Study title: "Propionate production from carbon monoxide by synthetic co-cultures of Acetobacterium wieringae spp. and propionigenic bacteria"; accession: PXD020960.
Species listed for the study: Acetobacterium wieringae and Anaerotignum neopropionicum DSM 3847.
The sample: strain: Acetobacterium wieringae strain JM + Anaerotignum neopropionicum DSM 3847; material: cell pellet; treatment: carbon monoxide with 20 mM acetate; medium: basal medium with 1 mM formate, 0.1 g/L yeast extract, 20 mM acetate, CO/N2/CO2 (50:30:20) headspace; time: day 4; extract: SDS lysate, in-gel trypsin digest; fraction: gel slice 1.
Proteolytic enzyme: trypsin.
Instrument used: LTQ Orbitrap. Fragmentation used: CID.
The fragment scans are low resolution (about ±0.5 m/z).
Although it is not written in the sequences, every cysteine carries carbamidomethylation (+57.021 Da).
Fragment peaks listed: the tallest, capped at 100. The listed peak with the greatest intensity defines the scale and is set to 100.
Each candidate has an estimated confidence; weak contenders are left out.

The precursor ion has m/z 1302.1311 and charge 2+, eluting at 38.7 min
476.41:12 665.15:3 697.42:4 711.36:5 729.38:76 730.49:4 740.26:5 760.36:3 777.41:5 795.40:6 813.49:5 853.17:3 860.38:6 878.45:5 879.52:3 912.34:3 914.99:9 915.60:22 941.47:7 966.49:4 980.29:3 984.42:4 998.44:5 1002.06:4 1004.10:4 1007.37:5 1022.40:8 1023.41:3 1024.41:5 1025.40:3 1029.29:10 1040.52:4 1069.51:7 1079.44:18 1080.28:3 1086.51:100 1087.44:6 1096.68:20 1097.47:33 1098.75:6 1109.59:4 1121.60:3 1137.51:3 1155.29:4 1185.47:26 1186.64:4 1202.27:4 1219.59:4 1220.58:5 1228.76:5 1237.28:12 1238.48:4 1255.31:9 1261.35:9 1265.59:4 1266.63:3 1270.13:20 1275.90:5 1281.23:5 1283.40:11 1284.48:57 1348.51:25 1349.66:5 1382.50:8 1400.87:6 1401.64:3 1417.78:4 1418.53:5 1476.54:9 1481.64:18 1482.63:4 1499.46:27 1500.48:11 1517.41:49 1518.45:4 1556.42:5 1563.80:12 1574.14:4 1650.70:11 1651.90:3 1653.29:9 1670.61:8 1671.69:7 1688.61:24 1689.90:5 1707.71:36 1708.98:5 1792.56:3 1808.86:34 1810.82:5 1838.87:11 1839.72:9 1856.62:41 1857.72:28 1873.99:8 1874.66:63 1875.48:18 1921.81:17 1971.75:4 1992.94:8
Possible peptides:
  TTM(ox)FNALTGSSQYVGNWPGVTVEK (near certain)
Modifications: oxidation on M3; Monoisotopic mass: 2602.2374 Da; Precursor error: +4.0 ppm; Share of listed intensity explained: 61%; Bond coverage: 15 of 23; Order not shown by the fragments: T1-N5, G19-V20, T21-K24
Annotation: 476.41 y_4 | 665.15 b_6-NH3 | 711.36 y_7-H2O | 729.38 y_7 | 730.49 y_7 isotope | 777.41 b_7-H2O | 795.40 b_7 | 878.45 b_8-H2O | 879.52 b_8-H2O isotope | 915.60 y_8 | 1022.40 b_10-H2O | 1029.29 y_9 | 1040.52 b_10 | 1069.51 y_10-NH3 | 1086.51 y_10 | 1087.44 y_10 isotope | 1185.47 y_11 | 1186.64 y_11 isotope | 1237.28 b_12-H2O | 1255.31 b_12 | 1348.51 y_12 | 1349.66 y_12 isotope | 1418.53 b_13 | 1476.54 y_13 | 1499.46 b_14-H2O | 1500.48 b_14-H2O isotope | 1517.41 b_14 | 1518.45 b_14 isotope | 1563.80 y_14 | 1650.70 y_15 | 1670.61 b_16-H2O | 1688.61 b_16 | 1707.71 y_16 | 1808.86 y_17 | 1856.62 b_17-H2O | 1874.66 b_17 | 1875.48 b_17 isotope | 1921.81 y_18 | 1971.75 b_18 | 1992.94 y_19